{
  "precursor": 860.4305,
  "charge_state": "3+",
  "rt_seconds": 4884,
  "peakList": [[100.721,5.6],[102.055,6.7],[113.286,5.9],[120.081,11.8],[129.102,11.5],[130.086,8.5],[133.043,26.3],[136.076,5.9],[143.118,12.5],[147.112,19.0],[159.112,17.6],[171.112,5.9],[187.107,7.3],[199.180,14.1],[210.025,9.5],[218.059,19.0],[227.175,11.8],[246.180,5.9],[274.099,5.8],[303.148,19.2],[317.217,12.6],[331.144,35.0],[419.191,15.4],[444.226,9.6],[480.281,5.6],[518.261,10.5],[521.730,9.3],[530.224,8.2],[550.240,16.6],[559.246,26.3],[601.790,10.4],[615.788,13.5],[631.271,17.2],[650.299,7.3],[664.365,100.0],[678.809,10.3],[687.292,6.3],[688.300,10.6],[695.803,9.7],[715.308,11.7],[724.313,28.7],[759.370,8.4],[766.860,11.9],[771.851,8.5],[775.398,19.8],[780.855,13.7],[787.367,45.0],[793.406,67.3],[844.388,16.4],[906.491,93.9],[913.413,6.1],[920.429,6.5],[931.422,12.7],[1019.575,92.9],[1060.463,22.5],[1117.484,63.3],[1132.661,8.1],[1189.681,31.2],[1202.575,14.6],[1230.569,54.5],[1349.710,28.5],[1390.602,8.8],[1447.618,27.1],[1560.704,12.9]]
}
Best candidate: RGTNSDGVGSEGIC[Carbamidomethyl]GILIEPSYAVK
Certainty: 0.99
Calculated mass: 2578.2697 Da
Error: -0.0 ppm
Cleavages seen: 17 of 24
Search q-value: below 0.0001
Source protein: Granulins domain-containing protein (AXG93_223s1220, A0A176W807)
Position in protein: 365-389
Species: Marchantia polymorpha
Precursor neutral mass: 2578.270 Da
Identified fragments: 102.055 [imm(E)], 129.102 [y1-H2O], 130.086 [y1-NH3], 133.043 [imm(C(cam))], 136.076 [imm(Y)], 143.118 [internal-GI-CO], 147.112 [y1], 159.112 [y3++], 171.112 [internal-GI], 199.180 [internal-IL-CO], 218.059 [internal-C[Carbamidomethyl]G], 227.175 [internal-IL], 246.180 [y2], 317.217 [y3], 331.144 [internal-GIC[Carbamidomethyl]], 419.191 [internal-PSYA], 444.226 [internal-IC[Carbamidomethyl]GI], 480.281 [y4], 518.261 [internal-PSYAV], 521.730 [b11-H2O++], 550.240 [b12-H2O++], 559.246 [b12++], 615.788 [b13++], 664.365 [y6], 687.292 [b14-NH3++], 688.300 [b7], 695.803 [b14++], 715.308 [b15-H2O++], 724.313 [b15++], 759.370 [a8], 771.851 [b16-H2O++], 775.398 [y7-H2O], 780.855 [b16++], 787.367 [b8], 793.406 [y7], 844.388 [b9], 906.491 [y8], 913.413 [b10-H2O], 931.422 [b10], 1019.575 [y9], 1060.463 [b11], 1117.484 [b12], 1132.661 [y10], 1189.681 [y11], 1202.575 [a13], 1230.569 [b13], 1349.710 [y12], 1390.602 [b14], 1447.618 [b15], 1560.704 [b16]

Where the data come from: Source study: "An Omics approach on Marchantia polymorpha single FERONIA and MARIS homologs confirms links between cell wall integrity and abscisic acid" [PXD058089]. The sample material stems from Marchantia polymorpha. Sample details: run type: fraction series; material: thallus with rhizoids; pooled conditions: Tak-1, Tak-2, Mpfer-1, Mpmri-1; extract: strong cation exchange fractionation; fraction: SCX fraction 8. Peptides were generated by digestion with trypsin. The fragmentation method was HCD, and the measurements were made on Q Exactive Plus.